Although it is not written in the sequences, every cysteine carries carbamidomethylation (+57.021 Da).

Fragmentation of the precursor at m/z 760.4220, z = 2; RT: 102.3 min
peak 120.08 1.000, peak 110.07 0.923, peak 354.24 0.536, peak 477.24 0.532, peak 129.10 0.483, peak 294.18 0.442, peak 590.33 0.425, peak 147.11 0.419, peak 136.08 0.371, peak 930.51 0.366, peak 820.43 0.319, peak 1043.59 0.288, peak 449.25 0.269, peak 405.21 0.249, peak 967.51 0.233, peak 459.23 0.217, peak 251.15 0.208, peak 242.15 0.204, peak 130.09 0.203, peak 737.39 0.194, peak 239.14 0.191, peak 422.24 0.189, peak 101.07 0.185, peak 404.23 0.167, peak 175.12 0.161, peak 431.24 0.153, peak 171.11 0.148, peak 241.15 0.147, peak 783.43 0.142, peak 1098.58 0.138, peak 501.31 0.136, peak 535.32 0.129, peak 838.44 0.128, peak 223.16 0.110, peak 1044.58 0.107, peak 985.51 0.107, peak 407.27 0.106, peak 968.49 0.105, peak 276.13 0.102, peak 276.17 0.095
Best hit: (fo)-IPTHLFTFIQFK
Certainty: high, 85%
Chemical formula: C76H110N16O17 | Intensity explained: 80% | Bonds covered: 9 of 11 | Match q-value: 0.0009 | Taxon: Homo sapiens | Observed mass: 1518.829 Da | Residues the ladder does not order: I1-P2, T3-H4
Fragment ions:
| m/z | ion |
|---|---|
| 101.07 | Q immonium |
| 110.07 | H immonium |
| 120.08 | F immonium |
| 129.10 | y1-H2O |
| 130.09 | y1-NH3 |
| 147.11 | y1 |
| 223.16 | int HL-CO |
| 239.14 | b2 |
| 242.15 | int IQ |
| 251.15 | int HL |
| 276.13 | int QF |
| 276.17 | y2-H2O |
| 294.18 | y2 |
| 404.23 | y3-H2O |
| 405.21 | y3-NH3 |
| 422.24 | y3 |
| 449.25 | a4 |
| 459.23 | b4-H2O |
| 477.24 | b4 |
| 535.32 | y4 |
| 590.33 | b5 |
| 737.39 | b6 |
| 783.43 | y6 |
| 820.43 | b7-H2O |
| 838.44 | b7 |
| 930.51 | y7 |
| 967.51 | b8-H2O |
| 985.51 | b8 |
| 1043.59 | y8 |

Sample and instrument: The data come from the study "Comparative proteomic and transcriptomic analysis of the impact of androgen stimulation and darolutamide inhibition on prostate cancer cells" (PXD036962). The sample under study is from Homo sapiens. Sample conditions: strain: VCaP; material: prostate cancer cell line. Proteins were subjected to digestion with trypsin. Which instrument and fragmentation? Q Exactive Plus and HCD.